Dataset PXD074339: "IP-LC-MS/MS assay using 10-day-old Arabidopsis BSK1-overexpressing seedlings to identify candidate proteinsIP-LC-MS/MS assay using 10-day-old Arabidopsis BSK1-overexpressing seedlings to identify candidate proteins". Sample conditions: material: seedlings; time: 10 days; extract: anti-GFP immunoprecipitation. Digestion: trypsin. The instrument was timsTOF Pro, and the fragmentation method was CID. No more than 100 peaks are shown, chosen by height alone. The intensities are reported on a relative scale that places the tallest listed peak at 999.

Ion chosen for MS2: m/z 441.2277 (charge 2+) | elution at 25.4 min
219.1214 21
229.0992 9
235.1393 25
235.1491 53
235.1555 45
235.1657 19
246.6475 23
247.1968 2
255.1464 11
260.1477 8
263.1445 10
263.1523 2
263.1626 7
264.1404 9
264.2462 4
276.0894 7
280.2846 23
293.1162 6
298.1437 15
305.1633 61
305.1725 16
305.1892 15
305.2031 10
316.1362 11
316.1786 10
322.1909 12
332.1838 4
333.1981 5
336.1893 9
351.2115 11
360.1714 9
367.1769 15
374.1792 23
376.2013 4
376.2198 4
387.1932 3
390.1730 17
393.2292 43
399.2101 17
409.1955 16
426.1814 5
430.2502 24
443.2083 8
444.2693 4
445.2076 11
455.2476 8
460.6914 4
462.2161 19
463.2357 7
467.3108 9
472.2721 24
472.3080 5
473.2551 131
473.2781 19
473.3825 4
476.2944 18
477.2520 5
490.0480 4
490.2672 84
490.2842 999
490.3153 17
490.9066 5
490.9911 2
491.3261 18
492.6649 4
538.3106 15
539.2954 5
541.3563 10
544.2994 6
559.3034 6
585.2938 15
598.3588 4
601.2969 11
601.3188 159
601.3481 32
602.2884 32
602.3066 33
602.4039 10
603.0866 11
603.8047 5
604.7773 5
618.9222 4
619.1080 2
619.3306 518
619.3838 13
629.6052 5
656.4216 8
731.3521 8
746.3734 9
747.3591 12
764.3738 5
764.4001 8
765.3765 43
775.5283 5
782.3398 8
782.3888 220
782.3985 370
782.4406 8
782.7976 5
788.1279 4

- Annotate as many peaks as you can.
  322.1909: y(2); 393.2292: y(3); 490.2842: y(4); 619.3306: y(5); 782.3888: y(6); 263.1445: b(2); 305.1633: y(2)-NH3; 376.2013: y(3)-NH3; 472.2721: y(4)-H2O; 473.2551: y(4)-NH3; 601.3188: y(5)-H2O; 602.3066: y(5)-NH3; 764.3738: y(6)-H2O; 765.3765: y(6)-NH3; 374.1792: b(3)-H2O; 235.1491: a(2); 293.1162: internal YE; 298.1437: internal EPA; 390.1730: internal YEP

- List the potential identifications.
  {"VYEPAFR": "99%"}

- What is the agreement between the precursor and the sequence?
  theoretical_mz=441.2294; error=-3.9 ppm.

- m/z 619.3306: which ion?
  The signal at m/z 619.3306 corresponds to y(5), namely the last 5 residues (EPAFR), charge 1+.

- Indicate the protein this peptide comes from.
  31 kDa ribonucleoprotein, chloroplastic (CP31A, Q04836), residues 239 to 245; the same sequence is also encoded elsewhere (other genes: 2).